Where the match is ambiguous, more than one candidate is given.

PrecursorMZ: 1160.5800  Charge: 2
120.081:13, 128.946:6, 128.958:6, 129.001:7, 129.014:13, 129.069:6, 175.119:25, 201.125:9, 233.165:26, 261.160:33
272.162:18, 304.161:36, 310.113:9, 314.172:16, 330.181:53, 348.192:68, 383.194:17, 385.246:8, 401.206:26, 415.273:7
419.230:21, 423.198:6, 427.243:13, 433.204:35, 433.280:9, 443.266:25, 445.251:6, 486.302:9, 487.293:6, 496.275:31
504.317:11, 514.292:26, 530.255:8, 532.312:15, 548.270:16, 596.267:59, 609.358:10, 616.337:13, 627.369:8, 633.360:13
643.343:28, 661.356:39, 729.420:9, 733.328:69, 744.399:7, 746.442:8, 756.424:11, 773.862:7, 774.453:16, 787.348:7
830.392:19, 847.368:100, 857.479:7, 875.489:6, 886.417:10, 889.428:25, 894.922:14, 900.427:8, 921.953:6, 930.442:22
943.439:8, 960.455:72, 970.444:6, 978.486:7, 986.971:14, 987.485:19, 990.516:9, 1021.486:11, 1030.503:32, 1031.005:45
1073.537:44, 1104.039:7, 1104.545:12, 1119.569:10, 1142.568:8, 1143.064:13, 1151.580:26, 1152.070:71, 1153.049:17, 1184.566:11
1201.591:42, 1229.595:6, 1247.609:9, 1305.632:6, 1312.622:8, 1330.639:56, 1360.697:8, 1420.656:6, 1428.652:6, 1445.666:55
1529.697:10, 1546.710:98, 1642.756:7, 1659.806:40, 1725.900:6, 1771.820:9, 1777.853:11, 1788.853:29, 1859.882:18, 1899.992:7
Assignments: 175.119 (y1), 304.161 (y2), 433.204 (y3), 596.267 (y4), 733.328 (y5), 847.368 (y6), 960.455 (y7), 1073.537 (y8), 1201.591 (y9), 1330.639 (y10), 1445.666 (y11), 1546.710 (y12), 773.862 (y12++), 1659.806 (y13), 830.392 (y13++), 1788.853 (y14), 894.922 (y14++), 1859.882 (y15), 930.442 (y15++), 986.971 (y16++), 1030.503 (y17++), 1104.039 (y18++), 261.160 (b2), 348.192 (b3), 532.312 (b5), 661.356 (b6), 875.489 (b8), 990.516 (b9), 1119.569 (b10), 1247.609 (b11), 1360.697 (b12), 943.439 (y7-NH3), 1184.566 (y9-NH3), 1312.622 (y10-H2O), 1428.652 (y11-NH3), 1529.697 (y12-NH3), 1642.756 (y13-NH3), 1771.820 (y14-NH3), 886.417 (y14-NH3++), 1021.486 (y17-H2O++), 330.181 (b3-H2O), 443.266 (b4-H2O), 643.343 (b6-H2O), 756.424 (b7-H2O), 857.479 (b8-H2O), 1229.595 (b11-H2O), 233.165 (a2), 504.317 (a5), 633.360 (a6), 1151.580 (parent-H2O++), 1152.070 (parent-NH3++), 201.125 (internal-SL), 272.162 (internal-SLA), 314.172 (internal-LAE), 401.206 (internal-SLAE), 419.230 (internal-FSLA), 120.081 (Imm-F), 1031.005 (y17++ isotope), 1104.545 (y18++ isotope)
Assignment: LFSLAELTDEQLLNHYEER
Chance of being right: 99%
Modified residues: none | Formula: C103H158N26O35 | Mass error: +3.1 ppm | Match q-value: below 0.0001 | Precursor neutral mass: 2319.145 Da

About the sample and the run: Organisms in this study: Cellulophaga lytica and Pseudosulfitobacter pseudonitzschiae. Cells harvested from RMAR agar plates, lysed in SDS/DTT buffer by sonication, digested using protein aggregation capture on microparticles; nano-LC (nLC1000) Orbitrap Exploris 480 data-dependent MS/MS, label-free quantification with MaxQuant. The sample: material: cells from agar colonies; medium: RMAR agar (1.2% agar). Digest: trypsin. Fragmentation: HCD; instrument: Orbitrap Exploris 480.